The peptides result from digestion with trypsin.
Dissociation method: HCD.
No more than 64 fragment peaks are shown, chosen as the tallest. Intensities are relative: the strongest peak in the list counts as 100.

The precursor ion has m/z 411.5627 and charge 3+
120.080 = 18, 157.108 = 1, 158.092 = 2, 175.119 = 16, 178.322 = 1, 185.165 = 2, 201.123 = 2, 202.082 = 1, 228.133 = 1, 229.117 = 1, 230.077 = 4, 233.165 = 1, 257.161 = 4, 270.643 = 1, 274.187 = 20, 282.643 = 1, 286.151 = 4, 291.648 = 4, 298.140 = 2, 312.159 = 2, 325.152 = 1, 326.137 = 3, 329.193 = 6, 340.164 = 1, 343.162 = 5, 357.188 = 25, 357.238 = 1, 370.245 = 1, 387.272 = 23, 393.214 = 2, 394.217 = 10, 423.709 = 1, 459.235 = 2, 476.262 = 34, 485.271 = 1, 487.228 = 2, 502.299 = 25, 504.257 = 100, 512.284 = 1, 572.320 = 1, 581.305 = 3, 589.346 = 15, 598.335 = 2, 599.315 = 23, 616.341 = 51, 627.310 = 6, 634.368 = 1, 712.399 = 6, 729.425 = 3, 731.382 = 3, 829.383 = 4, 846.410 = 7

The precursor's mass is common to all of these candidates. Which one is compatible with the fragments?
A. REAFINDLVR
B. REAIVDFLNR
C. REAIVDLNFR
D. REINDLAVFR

A
Matched b and y ions by option: 12 for A, 3 for B, 3 for C and 2 for D.

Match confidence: 0.99
Peak labels:
504.26 → b4
616.34 → y5
476.26 → a4
502.30 → y4
357.19 → b3
599.32 → y5-17
387.27 → y3
274.19 → y2
120.08 → imm F
175.12 → y1
846.41 → b7
712.40 → y6-17
329.19 → a3
343.16 → internal IND
829.38 → b7-17
286.15 → b2
257.16 → y2-17
230.08 → internal ND
731.38 → b6
729.43 → y6
158.09 → y1-17
598.34 → y5-18
201.12 → internal DL-28
487.23 → b4-17
228.13 → internal IN
340.16 → b3-17
485.27 → y4-17
229.12 → internal DL
157.11 → y1-18
202.08 → internal ND-28
423.71 → b7^2+
370.25 → y3-17